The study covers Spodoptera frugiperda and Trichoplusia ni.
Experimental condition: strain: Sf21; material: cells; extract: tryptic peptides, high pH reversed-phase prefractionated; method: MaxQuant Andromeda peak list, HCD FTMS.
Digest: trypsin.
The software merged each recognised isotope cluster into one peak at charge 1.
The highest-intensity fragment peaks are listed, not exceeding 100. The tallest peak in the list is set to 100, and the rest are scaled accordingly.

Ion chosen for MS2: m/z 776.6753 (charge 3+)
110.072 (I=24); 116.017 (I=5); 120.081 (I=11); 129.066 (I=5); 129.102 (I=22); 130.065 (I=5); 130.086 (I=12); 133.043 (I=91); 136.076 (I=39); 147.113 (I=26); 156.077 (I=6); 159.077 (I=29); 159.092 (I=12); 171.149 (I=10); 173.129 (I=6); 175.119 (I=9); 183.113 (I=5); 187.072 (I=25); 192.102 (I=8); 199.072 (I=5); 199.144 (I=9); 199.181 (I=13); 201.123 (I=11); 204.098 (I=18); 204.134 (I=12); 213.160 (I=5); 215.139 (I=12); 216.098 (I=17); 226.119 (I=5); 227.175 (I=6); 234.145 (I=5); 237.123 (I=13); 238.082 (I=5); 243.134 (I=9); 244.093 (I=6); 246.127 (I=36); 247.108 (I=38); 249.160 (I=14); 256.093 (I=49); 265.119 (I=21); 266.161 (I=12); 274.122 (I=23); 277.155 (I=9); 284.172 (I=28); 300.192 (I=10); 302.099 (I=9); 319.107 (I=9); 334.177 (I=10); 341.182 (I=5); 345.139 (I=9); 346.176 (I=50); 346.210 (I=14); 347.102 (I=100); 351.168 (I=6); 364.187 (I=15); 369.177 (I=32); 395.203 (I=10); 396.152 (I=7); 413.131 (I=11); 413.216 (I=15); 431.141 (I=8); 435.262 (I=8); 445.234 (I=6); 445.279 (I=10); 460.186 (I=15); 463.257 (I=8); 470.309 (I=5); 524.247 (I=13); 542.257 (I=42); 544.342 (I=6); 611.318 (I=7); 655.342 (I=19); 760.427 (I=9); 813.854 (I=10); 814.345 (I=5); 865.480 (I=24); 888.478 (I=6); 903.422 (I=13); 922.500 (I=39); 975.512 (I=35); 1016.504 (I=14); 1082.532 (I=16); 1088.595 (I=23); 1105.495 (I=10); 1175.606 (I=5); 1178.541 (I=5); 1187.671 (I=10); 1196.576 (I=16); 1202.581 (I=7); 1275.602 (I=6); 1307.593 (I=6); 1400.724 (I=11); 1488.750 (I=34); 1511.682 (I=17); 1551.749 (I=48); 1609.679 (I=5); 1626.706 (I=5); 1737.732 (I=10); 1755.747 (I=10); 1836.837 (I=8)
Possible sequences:
1. DAC(+57.02)IIEN(+0.98)GEENC(+57.02)GPLIEEHK - 0.98
Theoretical neutral mass: 2327.0046 Da; Precursor error: -0.2 ppm; Share of listed intensity explained: 42%; Bond coverage: 15 of 19; Source protein: Cytochrome c oxidase copper chaperone (SFRICE_022605, A0A2H1WXW4); Observed mass: 2327.004 Da
Matched peaks:
b3 347.102
immonium C(cam) 133.043
y4 542.257
y8 922.500
a2 159.077
y2 284.172
y1 147.113
b2 187.072
y7 865.480
immonium H 110.072
y1-H2O 129.102
y5 655.342
y13 1511.682
y10 1196.576
y9 1082.532
b4 460.186
y3 413.216
y4-H2O 524.247
y1-NH3 130.086
y2-H2O 266.161
y15 1755.747
y15-H2O 1737.732
y3-H2O 395.203
y14^2+ 813.854
internal EN(+0.98)G 302.099
a3 319.107
internal EN(+0.98)GE 431.141
internal EEH 396.152
y14-NH3 1609.679
y14 1626.706